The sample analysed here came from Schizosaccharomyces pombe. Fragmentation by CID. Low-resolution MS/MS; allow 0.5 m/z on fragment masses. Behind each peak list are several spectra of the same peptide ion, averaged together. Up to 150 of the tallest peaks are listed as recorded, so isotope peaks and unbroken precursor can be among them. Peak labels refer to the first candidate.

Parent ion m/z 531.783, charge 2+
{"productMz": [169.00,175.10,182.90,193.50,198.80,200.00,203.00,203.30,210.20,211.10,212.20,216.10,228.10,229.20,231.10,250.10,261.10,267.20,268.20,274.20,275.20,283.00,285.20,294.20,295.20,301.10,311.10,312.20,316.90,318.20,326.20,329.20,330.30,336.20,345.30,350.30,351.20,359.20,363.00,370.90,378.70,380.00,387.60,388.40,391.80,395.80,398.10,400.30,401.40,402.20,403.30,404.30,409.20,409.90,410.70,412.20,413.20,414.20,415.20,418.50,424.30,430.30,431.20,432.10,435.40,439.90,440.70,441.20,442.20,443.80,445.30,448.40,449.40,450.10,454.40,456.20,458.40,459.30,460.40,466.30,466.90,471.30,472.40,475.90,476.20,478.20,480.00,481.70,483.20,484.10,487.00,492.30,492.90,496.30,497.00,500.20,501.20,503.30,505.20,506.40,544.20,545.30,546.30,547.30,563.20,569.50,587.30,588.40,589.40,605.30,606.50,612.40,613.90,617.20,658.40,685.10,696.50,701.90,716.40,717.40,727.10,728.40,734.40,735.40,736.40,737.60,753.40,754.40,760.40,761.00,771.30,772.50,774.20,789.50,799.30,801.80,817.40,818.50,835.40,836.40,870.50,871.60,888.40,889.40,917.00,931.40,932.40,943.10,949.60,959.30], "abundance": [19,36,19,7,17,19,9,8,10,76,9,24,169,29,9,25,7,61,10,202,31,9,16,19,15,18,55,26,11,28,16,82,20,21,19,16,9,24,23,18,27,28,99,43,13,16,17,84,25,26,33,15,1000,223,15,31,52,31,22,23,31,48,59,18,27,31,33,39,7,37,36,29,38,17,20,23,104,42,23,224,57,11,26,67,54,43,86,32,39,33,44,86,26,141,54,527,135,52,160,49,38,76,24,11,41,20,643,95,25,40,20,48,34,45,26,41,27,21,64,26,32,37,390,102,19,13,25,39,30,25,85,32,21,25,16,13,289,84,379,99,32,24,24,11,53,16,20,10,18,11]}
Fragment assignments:
  175.10 y1
  274.20 y2
  403.30 y3
  500.20 y4
  587.30 y5
  734.40 y6
  835.40 y7
  228.10 b2
  329.20 b3
  476.20 b4
  563.20 b5
  888.40 b8
  483.20 y4-NH3
  716.40 y6-H2O
  817.40 y7-H2O
  409.20 y7-H2O++
  932.40 y8-NH3
  466.30 y8-H2O++
  211.10 b2-NH3
  311.10 b3-H2O
  545.30 b5-H2O
  771.30 b7-H2O
  870.50 b8-H2O
  501.20 y4 isotope
  588.40 y5 isotope
  735.40 y6 isotope
  818.50 y7-H2O isotope
  836.40 y7 isotope
  889.40 b8 isotope
Suggested sequence: LNTFSPEVR 0.99
Elemental formula: C47H75N13O15
Calculated mass: 1061.5506 Da
From protein: Putative leucine--tRNA ligase, cytoplasmic (lrs1, Q10490)
Protein's organism: Schizosaccharomyces pombe
Order not fixed by the main ion series: L1-N2